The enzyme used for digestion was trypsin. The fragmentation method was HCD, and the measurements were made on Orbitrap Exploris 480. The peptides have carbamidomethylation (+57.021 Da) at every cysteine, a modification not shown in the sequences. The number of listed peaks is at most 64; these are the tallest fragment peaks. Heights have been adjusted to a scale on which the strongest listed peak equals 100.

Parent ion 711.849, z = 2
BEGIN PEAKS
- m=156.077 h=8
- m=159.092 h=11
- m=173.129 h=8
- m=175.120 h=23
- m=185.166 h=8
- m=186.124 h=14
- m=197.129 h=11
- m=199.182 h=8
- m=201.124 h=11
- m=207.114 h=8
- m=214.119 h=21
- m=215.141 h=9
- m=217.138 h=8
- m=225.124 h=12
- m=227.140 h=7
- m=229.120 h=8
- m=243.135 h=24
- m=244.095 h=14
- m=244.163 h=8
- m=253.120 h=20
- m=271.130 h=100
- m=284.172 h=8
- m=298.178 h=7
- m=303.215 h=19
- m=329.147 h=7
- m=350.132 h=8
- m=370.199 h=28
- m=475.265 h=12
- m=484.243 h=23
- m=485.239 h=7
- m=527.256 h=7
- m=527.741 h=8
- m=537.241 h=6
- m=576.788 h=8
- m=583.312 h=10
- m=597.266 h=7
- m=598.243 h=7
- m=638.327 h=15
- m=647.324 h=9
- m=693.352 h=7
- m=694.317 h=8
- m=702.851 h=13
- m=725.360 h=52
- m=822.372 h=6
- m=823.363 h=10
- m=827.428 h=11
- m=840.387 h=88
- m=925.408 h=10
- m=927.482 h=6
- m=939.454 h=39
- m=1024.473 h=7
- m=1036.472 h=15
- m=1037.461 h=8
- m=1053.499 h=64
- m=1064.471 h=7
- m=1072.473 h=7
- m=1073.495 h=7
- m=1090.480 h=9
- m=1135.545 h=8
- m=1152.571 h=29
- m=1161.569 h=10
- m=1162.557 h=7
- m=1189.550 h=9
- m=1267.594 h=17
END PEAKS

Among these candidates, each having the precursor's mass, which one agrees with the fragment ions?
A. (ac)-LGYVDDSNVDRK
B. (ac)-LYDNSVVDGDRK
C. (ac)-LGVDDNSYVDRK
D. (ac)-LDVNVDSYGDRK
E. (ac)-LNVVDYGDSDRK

It's D: (ac)-LDVNVDSYGDRK. How many b and y ions match? 2 for A, 3 for B, 2 for C, 15 for D and 5 for E.

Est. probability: 0.90
Fragment matches:
186.124	int. VN-CO
214.119	int. VN
243.135	a(2)
253.120	b(2)-H2O
271.130	b(2)
303.215	y(2)
329.147	int. DVN
370.199	b(3)
475.265	y(4)
484.243	b(4)
527.256	y(9)++
576.788	y(10)++
583.312	b(5)
638.327	y(5)
725.360	y(6)
822.372	y(7)-H2O
823.363	y(7)-NH3
840.387	y(7)
939.454	y(8)
1036.472	y(9)-NH3
1053.499	y(9)
1135.545	y(10)-NH3
1152.571	y(10)
1267.594	y(11)